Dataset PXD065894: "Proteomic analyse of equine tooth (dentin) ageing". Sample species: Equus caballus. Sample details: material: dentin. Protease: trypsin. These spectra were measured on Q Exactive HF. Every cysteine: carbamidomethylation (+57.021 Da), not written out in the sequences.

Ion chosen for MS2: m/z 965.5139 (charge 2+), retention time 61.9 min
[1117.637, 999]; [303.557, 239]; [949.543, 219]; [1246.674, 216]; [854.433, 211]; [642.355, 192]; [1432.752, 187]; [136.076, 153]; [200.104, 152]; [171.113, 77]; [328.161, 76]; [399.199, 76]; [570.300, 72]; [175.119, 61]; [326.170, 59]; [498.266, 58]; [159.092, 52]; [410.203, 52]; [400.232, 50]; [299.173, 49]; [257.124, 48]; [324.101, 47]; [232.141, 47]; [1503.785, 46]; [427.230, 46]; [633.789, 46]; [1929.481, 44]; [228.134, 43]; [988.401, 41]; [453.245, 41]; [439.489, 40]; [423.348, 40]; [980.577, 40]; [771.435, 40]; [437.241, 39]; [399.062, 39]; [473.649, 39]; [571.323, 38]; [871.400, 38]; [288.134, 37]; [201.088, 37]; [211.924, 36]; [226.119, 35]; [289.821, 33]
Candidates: {"VAGAQAWEPAPPELLGPAR": 0.99}
PTMs: none
Precursor error: +1.2 ppm
Explained intensity: 59%
Protein match: Cathepsin F (CTSF, A0A9L0THH0)
Position in protein: 25-43
Species: Equus caballus
Peaks accounted for: 1117.637 -> y11, 949.543 -> y9, 1246.674 -> y12, 1432.752 -> y13, 200.104 -> int. AQ, 171.113 -> b2, 328.161 -> int. AGAQ, 175.119 -> y1, 498.266 -> b6, 159.092 -> W immonium, 410.203 -> b5-NH3, 400.232 -> y4, 299.173 -> b4, 257.124 -> int. GAQ, 1503.785 -> y14, 427.230 -> b5, 228.134 -> b3, 437.241 -> int. PPEL, 226.119 -> int. GPA